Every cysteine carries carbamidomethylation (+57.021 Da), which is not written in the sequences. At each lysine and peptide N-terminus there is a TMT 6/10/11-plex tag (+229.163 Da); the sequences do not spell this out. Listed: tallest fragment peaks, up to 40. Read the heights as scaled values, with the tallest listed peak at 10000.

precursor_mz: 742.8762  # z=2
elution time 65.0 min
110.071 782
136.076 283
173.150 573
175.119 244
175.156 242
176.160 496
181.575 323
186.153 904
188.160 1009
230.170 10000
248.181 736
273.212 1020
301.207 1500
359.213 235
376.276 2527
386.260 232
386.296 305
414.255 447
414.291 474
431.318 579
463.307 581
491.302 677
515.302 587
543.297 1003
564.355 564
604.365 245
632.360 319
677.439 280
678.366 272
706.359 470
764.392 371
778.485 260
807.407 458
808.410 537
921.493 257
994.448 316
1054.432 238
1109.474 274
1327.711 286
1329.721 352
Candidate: ALW[+31.9898]CSDDK [good]
Calculated mass: 1483.7383 Da | Mass error: -0.3 ppm | Bonds covered: 5 of 7 | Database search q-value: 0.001 | Protein match: Serine-threonine kinase receptor-associated protein (Strap, Q9Z1Z2) | Protein positions: 149-156 | Organism: Mus musculus
Explained peaks: 230.170 intact tag; 273.212 a1; 301.207 b1; 376.276 y1; 386.296 a2; 414.291 b2; 491.302 y2; 604.365 a3; 632.360 b3; 994.448 b6; 1054.432 y6-17; 1109.474 b7

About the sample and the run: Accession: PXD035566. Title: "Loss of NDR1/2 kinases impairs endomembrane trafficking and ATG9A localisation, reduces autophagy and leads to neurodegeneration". In terms of species, the sample is from Mus musculus. The sample: strain: C57BL/6J background; material: hippocampus; time: postnatal day 20; extract: total proteome (phospho-enrichment flow-through), high-pH reversed-phase fraction; tmt mix: 5 control and 5 Ndr1/2 double knockout hippocampi; fraction: high-pH fraction 4. Protease: trypsin. MS2 spectra: HCD, acquired on Orbitrap Eclipse.